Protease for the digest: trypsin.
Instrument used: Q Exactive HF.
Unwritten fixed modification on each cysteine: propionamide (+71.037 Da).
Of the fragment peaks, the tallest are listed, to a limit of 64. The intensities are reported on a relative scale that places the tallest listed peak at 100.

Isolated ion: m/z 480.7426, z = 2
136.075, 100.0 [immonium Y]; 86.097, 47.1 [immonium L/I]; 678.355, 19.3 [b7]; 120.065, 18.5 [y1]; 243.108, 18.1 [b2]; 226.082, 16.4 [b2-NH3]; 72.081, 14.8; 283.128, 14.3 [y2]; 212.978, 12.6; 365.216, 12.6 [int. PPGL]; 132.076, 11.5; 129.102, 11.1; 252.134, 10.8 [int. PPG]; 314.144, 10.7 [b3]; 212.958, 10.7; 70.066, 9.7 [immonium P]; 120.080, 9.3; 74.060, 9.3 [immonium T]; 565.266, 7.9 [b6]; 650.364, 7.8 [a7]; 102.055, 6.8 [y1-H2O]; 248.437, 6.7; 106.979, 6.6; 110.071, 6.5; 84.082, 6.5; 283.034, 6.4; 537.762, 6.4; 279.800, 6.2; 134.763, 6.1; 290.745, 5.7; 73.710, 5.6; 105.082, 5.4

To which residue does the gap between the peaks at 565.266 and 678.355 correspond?
It works out to 113.089, which fits leucine or isoleucine (L/I) (residue mass 113.084).

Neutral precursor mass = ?
Evaluating 2 × (m/z − 1.00728) gives 959.471 Da.

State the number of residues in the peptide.
Peptide length = 9 residues.

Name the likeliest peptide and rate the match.
1) NQAPPGLYT [0.99]

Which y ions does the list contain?
y1 and y2.